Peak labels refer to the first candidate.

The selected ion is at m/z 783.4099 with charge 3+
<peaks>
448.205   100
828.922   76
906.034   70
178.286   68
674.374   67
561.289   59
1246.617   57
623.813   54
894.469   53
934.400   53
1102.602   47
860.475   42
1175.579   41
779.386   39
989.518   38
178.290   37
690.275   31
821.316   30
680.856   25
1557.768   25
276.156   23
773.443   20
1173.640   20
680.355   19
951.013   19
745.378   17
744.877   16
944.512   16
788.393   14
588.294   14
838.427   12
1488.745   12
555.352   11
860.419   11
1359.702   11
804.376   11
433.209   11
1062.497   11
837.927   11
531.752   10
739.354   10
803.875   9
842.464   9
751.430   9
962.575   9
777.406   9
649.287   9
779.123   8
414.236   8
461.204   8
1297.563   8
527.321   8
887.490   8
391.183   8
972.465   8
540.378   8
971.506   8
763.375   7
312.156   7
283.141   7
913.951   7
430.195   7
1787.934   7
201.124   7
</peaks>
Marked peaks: y(2) +KE at 276.156 | y(3) +D at 391.183 | y(4) +G at 448.205 | y(5) +L at 561.289 | y(6) +L at 674.374 | y(7) +V at 773.443 | y(8) +S at 860.475 | y(9) +E at 989.518 | y(10) +L at 1102.602 | y(11) +A at 1173.640 | y(16)^2+ at 887.490 | y(17)^2+ +N at 944.512 | b(4) at 461.204 | b(6) +ND at 690.275 | b(7) +M at 821.316 | b(8) +I at 934.400 | b(9) +K at 1062.497 | b(9)^2+ at 531.752 | b(10) +I at 1175.579 | b(10)^2+ at 588.294 | b(11) +A at 1246.617 | b(11)^2+ at 623.813 | b(12) +L at 1359.702 | b(12)^2+ at 680.355 | b(13) +E at 1488.745 | b(13)^2+ at 744.877 | b(14)^2+ +S at 788.393 | b(15)^2+ +V at 837.927 | b(16) +L at 1787.934 | b(16)^2+ at 894.469 | b(17)^2+ +L at 951.013 | y(4)-H2O at 430.195 | y(8)-H2O at 842.464 | y(9)-H2O at 971.506 | b(14)-H2O at 1557.768 | b(14)-H2O^2+ at 779.386 | b(15)-H2O^2+ at 828.922 | a(4) at 433.209 | prec-H2O^3+ at 777.406 | internal LGDK at 414.236 | b(12)^2+ 13C at 680.856 | b(13)^2+ 13C at 745.378 | b(15)^2+ 13C at 838.427
Leading candidate: [Gln->pyro-Glu]-QTTFNDMIKIALESVLLGDKE
ID confidence: high, 99%
Alternative assignments: -
Formula: C104H170N24O35S
Calculated mass: 2347.1981 Da
Mass error: +4.2 ppm
Bond coverage: 16 of 20
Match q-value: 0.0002
Stretches of unproven order: Q1-F4, K20-E21

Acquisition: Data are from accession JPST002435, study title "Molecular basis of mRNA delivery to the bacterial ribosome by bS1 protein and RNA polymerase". In terms of species, the sample is from Escherichia coli. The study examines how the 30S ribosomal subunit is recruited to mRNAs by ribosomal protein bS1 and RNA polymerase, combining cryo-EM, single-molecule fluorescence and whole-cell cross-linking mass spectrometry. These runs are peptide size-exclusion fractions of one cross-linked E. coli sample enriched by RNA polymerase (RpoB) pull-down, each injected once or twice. Conditions of this sample: fraction: peptide SEC fraction 7. Digestion: trypsin. Instrument: Orbitrap Fusion Lumos, HCD.